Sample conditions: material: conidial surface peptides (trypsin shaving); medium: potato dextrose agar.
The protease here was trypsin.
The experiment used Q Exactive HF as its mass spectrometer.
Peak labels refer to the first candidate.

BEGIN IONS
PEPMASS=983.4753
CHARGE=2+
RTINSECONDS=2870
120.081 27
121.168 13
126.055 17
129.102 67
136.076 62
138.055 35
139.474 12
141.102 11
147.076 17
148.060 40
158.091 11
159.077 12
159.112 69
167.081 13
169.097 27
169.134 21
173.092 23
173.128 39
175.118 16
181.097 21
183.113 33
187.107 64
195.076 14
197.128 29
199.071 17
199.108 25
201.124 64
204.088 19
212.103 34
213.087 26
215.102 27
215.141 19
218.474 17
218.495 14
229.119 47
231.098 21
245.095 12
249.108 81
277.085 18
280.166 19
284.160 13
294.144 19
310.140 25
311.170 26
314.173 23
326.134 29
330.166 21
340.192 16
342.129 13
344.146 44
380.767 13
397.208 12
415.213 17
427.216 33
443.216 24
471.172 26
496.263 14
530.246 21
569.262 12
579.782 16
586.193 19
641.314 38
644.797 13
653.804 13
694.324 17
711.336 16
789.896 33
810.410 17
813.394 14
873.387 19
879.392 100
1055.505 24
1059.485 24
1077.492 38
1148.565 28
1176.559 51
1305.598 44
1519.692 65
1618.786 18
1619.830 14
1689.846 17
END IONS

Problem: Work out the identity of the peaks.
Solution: {"y1 +E": 148.060, "y2 +T": 249.108, "b2 +SV": 187.107, "b8": 879.392, "b10 +PT": 1077.492, "b11 +V": 1176.559, "b12 +E": 1305.598, "b14 +VD": 1519.692, "b15 +V": 1618.786, "y2-H2O": 231.098, "y3-H2O": 330.166, "b2-H2O": 169.097, "b10-H2O": 1059.485, "b10-H2O(2+)": 530.246, "b11-H2O(2+)": 579.782, "b12-NH3(2+)": 644.797, "b13-NH3(2+)": 694.324, "a2": 159.112, "a11": 1148.565, "int(EVD-H2O)": 326.134, "int(EVD)": 344.146, "int(PTVE)": 427.216, "int(PTVEVD)": 641.314, "imm(Y)": 136.076}

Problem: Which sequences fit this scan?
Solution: SVYDSRGNPTVEVDVVTE (confidence 99%)

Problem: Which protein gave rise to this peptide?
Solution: Enolase (enoA, Q96X30, Aspergillus fumigatus), residues 10 to 27 (not unique: other genes encoding it, 5).

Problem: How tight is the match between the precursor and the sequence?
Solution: Calculated m/z: 983.4736; error: +1.7 ppm.

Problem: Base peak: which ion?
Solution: Assignment for m/z 879.392: b8, i.e. the first 8 residues (SVYDSRGN), charge 1+.